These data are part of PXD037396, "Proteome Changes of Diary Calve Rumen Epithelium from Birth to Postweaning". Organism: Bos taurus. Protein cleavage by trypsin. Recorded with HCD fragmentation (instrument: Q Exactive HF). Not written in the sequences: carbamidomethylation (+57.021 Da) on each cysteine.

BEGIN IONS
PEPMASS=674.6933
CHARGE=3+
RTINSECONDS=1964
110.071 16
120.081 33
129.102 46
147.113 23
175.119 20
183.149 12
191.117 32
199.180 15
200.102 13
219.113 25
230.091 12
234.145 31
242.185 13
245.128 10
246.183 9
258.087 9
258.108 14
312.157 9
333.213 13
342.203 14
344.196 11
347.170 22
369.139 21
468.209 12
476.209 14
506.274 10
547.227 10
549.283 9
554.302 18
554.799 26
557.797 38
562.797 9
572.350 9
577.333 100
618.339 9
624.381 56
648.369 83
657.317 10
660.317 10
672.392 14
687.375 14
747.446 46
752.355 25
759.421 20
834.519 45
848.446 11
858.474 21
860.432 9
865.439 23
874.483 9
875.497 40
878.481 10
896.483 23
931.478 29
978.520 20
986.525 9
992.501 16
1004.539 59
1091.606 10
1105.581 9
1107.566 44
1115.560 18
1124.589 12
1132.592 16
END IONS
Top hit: NSAHHISLAPCPLPAAPLR - 90%
Modifications: only the fixed ones
Calculated mass: 2021.0629 Da
Precursor mass error: -2.4 ppm
Matched intensity: 18%
Source protein: A-kinase anchoring protein 1 (AKAP1, E1BMU6)
Protein positions: 394-412
Identified fragments:
imm H: 110.07
y1: 175.12
a3: 245.13
b5: 547.23
y6: 624.38
b6: 660.32
y8: 834.52
b8: 860.43
y16++: 875.50
b9: 931.48
y10: 1091.61